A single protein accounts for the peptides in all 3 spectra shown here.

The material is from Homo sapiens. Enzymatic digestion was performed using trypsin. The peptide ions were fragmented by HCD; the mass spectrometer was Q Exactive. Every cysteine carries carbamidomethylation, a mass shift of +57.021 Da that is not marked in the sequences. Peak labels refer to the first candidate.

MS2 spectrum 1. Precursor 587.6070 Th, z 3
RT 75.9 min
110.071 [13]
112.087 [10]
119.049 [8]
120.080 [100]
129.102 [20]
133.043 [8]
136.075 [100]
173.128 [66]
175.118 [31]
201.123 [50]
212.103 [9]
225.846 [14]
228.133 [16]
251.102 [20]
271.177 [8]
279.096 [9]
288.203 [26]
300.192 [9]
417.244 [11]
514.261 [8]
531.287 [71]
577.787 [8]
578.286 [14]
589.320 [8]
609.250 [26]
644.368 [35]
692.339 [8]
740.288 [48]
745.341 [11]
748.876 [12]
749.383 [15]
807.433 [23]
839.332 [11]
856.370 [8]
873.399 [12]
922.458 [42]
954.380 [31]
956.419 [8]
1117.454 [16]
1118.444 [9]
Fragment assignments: 175.118 is y1; 288.203 is y2; 417.244 is y3; 531.287 is y4; 644.368 is y5; 807.433 is y6; 922.458 is y7; 609.250 is b5; 740.288 is b6; 954.380 is b8; 1117.454 is b9; 271.177 is y2-NH3; 514.261 is y4-NH3; 228.133 is int LN; 251.102 is int DY-CO; 279.096 is int DY; 112.087 is imm(R-NH3); 136.075 is imm(Y)
Interpretation: KSDYDMVDYLNELR
Chance of being right: 99%

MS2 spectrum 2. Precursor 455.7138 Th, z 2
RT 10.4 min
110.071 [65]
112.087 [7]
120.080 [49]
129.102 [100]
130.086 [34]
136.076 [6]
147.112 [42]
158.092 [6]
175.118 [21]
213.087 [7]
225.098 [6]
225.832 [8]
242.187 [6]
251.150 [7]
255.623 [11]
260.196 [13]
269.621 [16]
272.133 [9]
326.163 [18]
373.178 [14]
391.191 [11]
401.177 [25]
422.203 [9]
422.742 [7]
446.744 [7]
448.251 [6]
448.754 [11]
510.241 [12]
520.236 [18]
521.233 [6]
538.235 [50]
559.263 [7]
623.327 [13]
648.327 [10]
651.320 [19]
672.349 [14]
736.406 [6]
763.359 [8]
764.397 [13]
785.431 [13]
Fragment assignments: 175.118 is y1; 648.327 is y5; 763.359 is y6; 391.191 is b3; 520.236 is b4; 158.092 is y1-NH3; 373.178 is y3-H2O; 112.087 is imm(R-NH3); 120.080 is imm(F)
Interpretation: FDKESER
Chance of being right: 99%

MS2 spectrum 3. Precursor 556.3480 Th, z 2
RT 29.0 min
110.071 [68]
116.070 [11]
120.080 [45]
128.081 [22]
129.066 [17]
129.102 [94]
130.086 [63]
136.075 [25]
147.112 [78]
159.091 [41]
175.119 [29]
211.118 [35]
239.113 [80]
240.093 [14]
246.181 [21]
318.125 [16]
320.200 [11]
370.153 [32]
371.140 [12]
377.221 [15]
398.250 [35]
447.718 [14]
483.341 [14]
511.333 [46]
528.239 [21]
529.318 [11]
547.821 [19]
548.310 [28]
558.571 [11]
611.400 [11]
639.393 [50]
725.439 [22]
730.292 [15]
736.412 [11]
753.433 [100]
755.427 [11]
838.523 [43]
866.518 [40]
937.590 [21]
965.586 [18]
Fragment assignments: 147.112 is y1; 246.181 is y2; 398.250 is b4; 511.333 is b5; 639.393 is b6; 320.200 is b6 2+; 753.433 is b7; 377.221 is b7 2+; 866.518 is b8; 965.586 is b9; 129.102 is y1-H2O; 130.086 is y1-NH3; 736.412 is b7-NH3; 483.341 is a5; 611.400 is a6; 725.439 is a7; 838.523 is a8; 937.590 is a9
Interpretation: RVAALQNLVK
Chance of being right: 99%

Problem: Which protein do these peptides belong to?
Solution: Importin subunit beta-1 (KPNB1, Q14974).

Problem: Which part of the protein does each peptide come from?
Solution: FDKESER (209-215), RVAALQNLVK (234-243), KSDYDMVDYLNELR (749-762).

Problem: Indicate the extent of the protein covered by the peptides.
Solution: Sequence coverage is 4% (31 of 876 residues).